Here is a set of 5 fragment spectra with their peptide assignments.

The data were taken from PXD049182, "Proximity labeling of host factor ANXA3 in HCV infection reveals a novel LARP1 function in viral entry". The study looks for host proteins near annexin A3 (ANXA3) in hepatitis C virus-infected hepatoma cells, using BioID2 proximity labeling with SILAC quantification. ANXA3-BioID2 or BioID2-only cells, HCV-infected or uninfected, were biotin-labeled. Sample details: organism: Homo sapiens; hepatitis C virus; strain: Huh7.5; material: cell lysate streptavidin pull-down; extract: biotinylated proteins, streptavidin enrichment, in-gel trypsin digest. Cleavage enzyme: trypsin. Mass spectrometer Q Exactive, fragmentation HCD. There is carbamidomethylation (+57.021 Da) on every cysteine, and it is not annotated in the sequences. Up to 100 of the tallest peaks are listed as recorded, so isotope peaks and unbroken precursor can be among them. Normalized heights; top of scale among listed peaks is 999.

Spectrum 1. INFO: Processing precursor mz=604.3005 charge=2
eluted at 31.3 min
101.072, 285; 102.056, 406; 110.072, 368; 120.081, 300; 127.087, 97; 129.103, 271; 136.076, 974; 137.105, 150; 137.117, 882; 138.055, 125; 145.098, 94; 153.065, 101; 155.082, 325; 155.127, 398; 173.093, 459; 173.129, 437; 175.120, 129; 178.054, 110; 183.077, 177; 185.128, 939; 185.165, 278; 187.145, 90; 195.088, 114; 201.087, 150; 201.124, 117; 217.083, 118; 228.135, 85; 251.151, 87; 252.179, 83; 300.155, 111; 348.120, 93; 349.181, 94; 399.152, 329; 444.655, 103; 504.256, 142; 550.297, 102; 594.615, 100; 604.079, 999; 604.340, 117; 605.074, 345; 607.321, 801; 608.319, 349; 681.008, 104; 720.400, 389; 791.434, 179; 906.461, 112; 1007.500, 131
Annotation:
* 185.128 = y1 +R[Label:13C(6)15N(4)]
* 300.155 = y2 +D
* 550.297 = y4 +HL
* 607.321 = y5 +G
* 720.400 = y6 +I
* 791.434 = y7 +A
* 906.461 = y8 +D
* 1007.500 = y9 +T
* 504.256 = y9^2+
* 201.087 = b2 +EA
* 183.077 = b2-18
* 399.152 = b4-18
* 102.056 = a1
* 173.093 = a2
* 195.088 = int(GH)
* 217.083 = int(TD)
* 251.151 = int(HL)
* 110.072 = Imm-H
* 608.319 = y5 isotope
Plausible peptides:
1. EATDAIGHLDR[Label:13C(6)15N(4)] - 99%
Matched intensity: 43% | Source protein: Interleukin enhancer-binding factor 3 (ILF3, Q12906) | Neutral mass: 1206.586 Da

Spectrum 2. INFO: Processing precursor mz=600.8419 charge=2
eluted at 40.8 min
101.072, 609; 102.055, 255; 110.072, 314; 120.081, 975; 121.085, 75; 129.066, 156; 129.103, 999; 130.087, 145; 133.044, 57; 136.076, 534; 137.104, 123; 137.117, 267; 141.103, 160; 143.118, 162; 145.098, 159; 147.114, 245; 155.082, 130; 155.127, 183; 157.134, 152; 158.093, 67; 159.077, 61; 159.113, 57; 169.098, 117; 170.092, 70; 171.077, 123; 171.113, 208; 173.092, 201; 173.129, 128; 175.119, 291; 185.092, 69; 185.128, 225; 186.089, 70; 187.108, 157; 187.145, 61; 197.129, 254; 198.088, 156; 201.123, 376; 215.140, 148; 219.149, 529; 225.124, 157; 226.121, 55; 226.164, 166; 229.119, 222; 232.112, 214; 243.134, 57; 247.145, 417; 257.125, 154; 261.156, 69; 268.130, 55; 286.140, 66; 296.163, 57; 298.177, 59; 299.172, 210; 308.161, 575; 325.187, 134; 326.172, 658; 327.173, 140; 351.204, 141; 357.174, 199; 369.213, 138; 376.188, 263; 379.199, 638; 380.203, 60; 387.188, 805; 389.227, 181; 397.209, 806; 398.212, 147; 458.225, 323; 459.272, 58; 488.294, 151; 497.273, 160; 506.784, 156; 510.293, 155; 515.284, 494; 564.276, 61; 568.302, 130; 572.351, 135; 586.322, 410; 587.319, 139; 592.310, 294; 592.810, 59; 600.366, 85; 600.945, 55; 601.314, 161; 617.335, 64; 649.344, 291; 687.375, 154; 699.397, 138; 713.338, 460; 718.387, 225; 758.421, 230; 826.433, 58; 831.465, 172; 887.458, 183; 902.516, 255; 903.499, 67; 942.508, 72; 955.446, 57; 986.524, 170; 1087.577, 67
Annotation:
* 155.127 = y1 +K[Label:13C(6)15N(2)]
* 226.164 = y2 +A
* 389.227 = y3 +Y
* 488.294 = y4 +V
* 617.335 = y5 +E
* 718.387 = y6 +T
* 831.465 = y7 +L
* 902.516 = y8 +A
* 1087.577 = y10 +GQ
* 171.113 = b2 +LG
* 299.172 = b3 +Q
* 137.117 = y1-18
* 506.784 = y9-18^2+
* 143.118 = a2
* 101.072 = Imm-Q
* 102.055 = Imm-E
* 136.076 = Imm-Y
Plausible peptides:
1. LGQALTEVYAK[Label:13C(6)15N(2)] - 90%
Matched intensity: 18% | Source protein: Vigilin (HDLBP, Q00341) | Neutral mass: 1199.669 Da

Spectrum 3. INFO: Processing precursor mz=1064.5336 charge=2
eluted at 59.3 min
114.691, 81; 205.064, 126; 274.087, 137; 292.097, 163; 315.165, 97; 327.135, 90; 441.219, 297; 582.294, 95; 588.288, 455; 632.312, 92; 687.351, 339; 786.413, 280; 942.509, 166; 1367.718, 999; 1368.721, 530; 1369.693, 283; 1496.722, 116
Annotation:
* 441.219 = y4
* 588.288 = y5 +F
* 687.351 = y6 +V
* 786.413 = y7 +V
* 942.509 = y9 +GV
* 1367.718 = y13
* 1496.722 = y14 +E
* 205.064 = b2 +GM[Oxidation]
* 292.097 = b3 +S
* 632.312 = b6 +LNL
* 274.087 = b3-18
* 315.165 = int(SLN)
* 1368.721 = y13 isotope
Plausible peptides:
1. GM[Oxidation]SLNLEPDNVGVVVFGNDK[Label:13C(6)15N(2)] - 90%
Matched intensity: 87% | Source protein: ATP synthase F(1) complex subunit alpha, mitochondrial (ATP5F1A, P25705) | Neutral mass: 2127.053 Da

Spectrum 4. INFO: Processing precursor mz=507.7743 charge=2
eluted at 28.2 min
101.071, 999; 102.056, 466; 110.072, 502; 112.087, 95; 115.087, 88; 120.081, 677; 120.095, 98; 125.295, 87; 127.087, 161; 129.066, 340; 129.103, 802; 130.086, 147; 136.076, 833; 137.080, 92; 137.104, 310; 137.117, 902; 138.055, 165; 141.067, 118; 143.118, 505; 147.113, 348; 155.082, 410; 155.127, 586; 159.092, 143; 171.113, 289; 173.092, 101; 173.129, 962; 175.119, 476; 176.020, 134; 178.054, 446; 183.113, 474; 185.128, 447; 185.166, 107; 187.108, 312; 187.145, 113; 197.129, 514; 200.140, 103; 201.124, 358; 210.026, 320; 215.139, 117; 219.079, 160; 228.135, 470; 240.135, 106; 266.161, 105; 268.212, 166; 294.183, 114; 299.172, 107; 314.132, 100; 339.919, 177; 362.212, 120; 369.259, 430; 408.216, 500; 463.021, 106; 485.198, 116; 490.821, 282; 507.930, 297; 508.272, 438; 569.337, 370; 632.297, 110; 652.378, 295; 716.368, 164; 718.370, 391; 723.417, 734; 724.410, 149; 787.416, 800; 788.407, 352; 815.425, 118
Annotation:
* 155.127 = y1 +K[Label:13C(6)15N(2)]
* 268.212 = y2 +L
* 369.259 = y3 +T
* 569.337 = y5 +AE
* 716.368 = y6 +M[Oxidation]
* 787.416 = y7 +A
* 129.066 = b2 +GA
* 228.135 = b3 +V
* 299.172 = b4 +A
* 137.117 = y1-18
* 652.378 = y6-64
* 723.417 = y7-64
* 101.071 = a2
* 200.140 = a3
* 102.056 = Imm-E
Plausible peptides:
1. GAVAM[Oxidation]AETLK[Label:13C(6)15N(2)] - 99%
Matched intensity: 32% | Source protein: Ran GTPase-activating protein 1 (RANGAP1, P46060) | Neutral mass: 1013.534 Da

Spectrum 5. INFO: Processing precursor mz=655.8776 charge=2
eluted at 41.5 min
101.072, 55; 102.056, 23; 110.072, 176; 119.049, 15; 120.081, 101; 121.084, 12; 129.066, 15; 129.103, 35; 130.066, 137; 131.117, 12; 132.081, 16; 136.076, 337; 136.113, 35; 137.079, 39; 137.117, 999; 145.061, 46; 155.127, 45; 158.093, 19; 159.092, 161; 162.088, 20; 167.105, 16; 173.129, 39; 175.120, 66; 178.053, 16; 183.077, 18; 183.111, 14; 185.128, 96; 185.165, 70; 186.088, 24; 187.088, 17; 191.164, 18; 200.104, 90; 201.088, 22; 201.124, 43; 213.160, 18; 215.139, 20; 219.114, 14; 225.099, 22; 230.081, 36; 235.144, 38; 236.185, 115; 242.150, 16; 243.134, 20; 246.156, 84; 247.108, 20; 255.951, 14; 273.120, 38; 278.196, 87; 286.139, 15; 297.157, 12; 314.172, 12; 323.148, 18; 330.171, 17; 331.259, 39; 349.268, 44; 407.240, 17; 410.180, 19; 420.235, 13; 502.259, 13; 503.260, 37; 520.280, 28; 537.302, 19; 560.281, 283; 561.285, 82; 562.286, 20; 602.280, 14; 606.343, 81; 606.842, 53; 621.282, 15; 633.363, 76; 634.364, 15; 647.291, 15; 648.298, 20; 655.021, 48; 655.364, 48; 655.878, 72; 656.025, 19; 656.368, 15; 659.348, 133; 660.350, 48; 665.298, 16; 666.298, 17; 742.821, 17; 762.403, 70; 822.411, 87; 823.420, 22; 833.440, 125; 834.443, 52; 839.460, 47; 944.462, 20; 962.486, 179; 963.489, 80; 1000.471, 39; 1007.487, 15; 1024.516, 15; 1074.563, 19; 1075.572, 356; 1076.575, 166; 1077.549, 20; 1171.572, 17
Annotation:
* 185.128 = y1 +R[Label:13C(6)15N(4)]
* 520.280 = y4 +ATY
* 633.363 = y5 +I
* 762.403 = y6 +E
* 833.440 = y7 +A
* 962.486 = y8 +E
* 1075.572 = y9 +L
* 606.343 = y10^2+ +K[Label:13C(6)15N(2)]
* 236.185 = b2 +VK[Label:13C(6)15N(2)]
* 349.268 = b3 +L
* 502.259 = y4-18
* 944.462 = y8-18
* 331.259 = b3-18
* 655.878 = precursor^2+
* 314.172 = int(LEA)
* 102.056 = Imm-E
* 136.076 = Imm-Y
* 137.079 = Imm-Y isotope
* 606.842 = y10^2+ isotope
* 634.364 = y5 isotope
* 834.443 = y7 isotope
* 963.489 = y8 isotope
* 1076.575 = y9 isotope
Plausible peptides:
1. VK[Label:13C(6)15N(2)]LEAEIATYR[Label:13C(6)15N(4)] - 99%
Matched intensity: 34% | Source protein: Keratin, type I cytoskeletal 18 (KRT18, P05783) | Neutral mass: 1309.741 Da